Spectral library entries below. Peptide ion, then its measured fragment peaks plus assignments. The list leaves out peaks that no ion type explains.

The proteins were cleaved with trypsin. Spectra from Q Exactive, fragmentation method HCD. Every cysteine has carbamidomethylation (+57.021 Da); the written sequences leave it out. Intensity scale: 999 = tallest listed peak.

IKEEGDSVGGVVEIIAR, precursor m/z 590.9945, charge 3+
<peaks>
129.102/301 int VG-28;
157.097/61 int VG;
158.093/44 y(1)-17;
175.119/241 y(1);
201.123/175 int VE-28;
214.119/143 int VGG;
215.139/72 int EI-28;
229.118/265 int VE;
229.129/84 y(2)-17;
242.186/55 b(2);
243.134/51 int EI;
246.156/188 y(2);
350.721/75 y(6)^2;
359.240/330 y(3);
472.324/670 y(4);
583.357/74 y(5)-18;
601.367/999 y(5);
672.319/60 b(6);
700.435/936 y(6);
741.342/64 b(7)-18;
759.352/126 b(7);
799.503/73 y(7);
856.526/146 y(8);
858.419/56 b(8);
913.546/427 y(9);
954.453/68 b(10)-18;
972.464/290 b(10);
1053.518/48 b(11)-18;
1071.532/240 b(11)
</peaks>
Estimated confidence: very strong